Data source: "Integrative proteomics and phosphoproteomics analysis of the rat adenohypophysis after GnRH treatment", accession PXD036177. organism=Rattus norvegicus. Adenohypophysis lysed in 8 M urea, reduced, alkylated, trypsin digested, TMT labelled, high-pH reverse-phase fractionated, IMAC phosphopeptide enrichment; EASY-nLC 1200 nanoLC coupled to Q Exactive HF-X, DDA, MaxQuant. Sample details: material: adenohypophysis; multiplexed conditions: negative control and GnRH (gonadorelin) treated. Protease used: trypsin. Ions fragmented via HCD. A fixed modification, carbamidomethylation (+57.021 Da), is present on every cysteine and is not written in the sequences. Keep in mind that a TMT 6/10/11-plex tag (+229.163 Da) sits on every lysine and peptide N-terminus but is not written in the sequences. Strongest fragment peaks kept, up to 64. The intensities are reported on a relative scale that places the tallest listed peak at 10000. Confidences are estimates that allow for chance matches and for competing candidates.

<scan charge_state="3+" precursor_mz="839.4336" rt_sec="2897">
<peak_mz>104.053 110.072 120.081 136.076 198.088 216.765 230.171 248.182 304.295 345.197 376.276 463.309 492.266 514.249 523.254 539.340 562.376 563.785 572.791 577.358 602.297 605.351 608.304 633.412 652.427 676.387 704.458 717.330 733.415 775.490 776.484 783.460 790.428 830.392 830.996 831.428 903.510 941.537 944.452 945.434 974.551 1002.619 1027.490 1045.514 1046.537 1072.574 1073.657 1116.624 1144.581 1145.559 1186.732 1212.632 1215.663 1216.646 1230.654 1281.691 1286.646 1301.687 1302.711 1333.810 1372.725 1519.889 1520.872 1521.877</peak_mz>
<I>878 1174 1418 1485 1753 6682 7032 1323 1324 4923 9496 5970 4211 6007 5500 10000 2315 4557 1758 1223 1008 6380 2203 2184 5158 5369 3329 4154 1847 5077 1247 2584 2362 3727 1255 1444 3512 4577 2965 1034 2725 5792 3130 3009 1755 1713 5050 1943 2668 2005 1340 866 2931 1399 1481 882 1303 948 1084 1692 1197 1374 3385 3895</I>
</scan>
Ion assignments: {"y_2": 539.340, "y_1": 376.276, "tag ion": 230.171, "y_3": 652.427, "y_6": 941.537, "b_5": 717.330, "b_8-H2O": 1027.490, "b_8": 1045.514, "b_7": 944.452, "b_9": 1144.581, "y_4": 783.460, "y_7": 1072.574, "Y immonium": 136.076, "y_9": 1230.654, "b_11": 1286.646, "y_11": 1372.725, "b_4": 602.297, "y_10": 1301.687, "M immonium": 104.053, "y_9-H2O": 1212.632}
Peptide matches:
#1 GAEDDLNTVAAGTMTGMLYK - almost certain
Modified residues: only the fixed ones | Elemental formula: C102[13C]8H180N24[15N]2O36S2 | Calculated mass: 2515.2704 Da | Bond coverage: 13 of 19 | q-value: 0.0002 | Neutral mass: 2515.279 Da | Residues whose order the peaks leave open: G1-D4, L6-N7, G12-T13, T15-G16